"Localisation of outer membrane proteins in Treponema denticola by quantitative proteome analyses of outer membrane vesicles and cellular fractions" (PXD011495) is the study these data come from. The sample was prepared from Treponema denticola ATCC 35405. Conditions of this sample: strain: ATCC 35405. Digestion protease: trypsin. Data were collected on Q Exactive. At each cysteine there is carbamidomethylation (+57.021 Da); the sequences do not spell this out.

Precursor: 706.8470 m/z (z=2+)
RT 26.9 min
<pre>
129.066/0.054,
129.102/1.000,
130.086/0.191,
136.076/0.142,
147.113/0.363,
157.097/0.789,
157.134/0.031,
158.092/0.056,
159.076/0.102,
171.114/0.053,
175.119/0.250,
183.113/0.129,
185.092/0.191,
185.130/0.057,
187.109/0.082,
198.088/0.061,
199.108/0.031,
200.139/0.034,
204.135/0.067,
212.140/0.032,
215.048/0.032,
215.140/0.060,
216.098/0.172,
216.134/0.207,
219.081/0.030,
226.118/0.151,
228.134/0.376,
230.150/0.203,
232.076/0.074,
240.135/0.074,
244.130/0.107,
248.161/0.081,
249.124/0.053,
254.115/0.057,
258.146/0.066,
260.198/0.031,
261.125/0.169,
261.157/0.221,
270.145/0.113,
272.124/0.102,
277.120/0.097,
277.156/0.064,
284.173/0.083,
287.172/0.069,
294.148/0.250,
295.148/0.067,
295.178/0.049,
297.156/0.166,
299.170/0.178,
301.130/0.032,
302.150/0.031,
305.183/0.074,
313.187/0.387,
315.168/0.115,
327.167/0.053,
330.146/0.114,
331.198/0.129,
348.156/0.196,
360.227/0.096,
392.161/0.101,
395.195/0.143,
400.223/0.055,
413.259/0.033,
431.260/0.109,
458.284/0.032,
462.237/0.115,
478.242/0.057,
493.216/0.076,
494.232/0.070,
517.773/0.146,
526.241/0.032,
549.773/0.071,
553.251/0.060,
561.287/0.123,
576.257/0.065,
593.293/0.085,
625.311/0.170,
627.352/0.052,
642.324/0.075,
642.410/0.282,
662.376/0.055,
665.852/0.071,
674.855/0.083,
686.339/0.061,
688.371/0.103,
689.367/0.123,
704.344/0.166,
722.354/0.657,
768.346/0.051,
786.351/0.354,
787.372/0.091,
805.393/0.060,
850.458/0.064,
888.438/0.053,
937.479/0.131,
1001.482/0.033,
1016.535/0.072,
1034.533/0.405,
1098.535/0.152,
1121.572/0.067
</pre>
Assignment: VGASPSKPYMTM(ox)K
P(correct): 0.99
Alternative assignments: none close
Molecular formula: C61H101N15O19S2; Share of listed intensity explained: 59%; Bond coverage: 9 of 12; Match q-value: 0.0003; Protein's organism: Treponema denticola; Residues the ladder does not order: V1-G2, S6-K7, P8-Y9
Labelled peaks: 147.113 -> y1, 294.148 -> y2, 395.195 -> y3, 526.241 -> y4, 786.351 -> y6, 1001.482 -> y8, 1098.535 -> y9, 549.773 -> y9(2+), 593.293 -> y10(2+), 157.097 -> b2, 228.134 -> b3, 315.168 -> b4, 627.352 -> b7, 130.086 -> y1-17, 230.150 -> y2-64, 277.120 -> y2-17, 331.198 -> y3-64, 462.237 -> y4-64, 722.354 -> y6-64, 768.346 -> y6-18, 937.479 -> y8-64, 1034.533 -> y9-64, 517.773 -> y9-64(2+), 1121.572 -> y10-64, 561.287 -> y10-64(2+), 297.156 -> b4-18, 129.102 -> a2, 200.139 -> a3, 287.172 -> a4, 674.855 -> precursor-64(2+), 198.088 -> GAS-18 internal, 216.098 -> GAS internal, 254.115 -> SPS-18 internal, 272.124 -> SPS internal, 295.178 -> PSK-18 internal, 313.187 -> PSK internal, 400.223 -> SPSK internal, 493.216 -> PYMT internal, 704.344 -> PSKPYM internal, 136.076 -> Imm-Y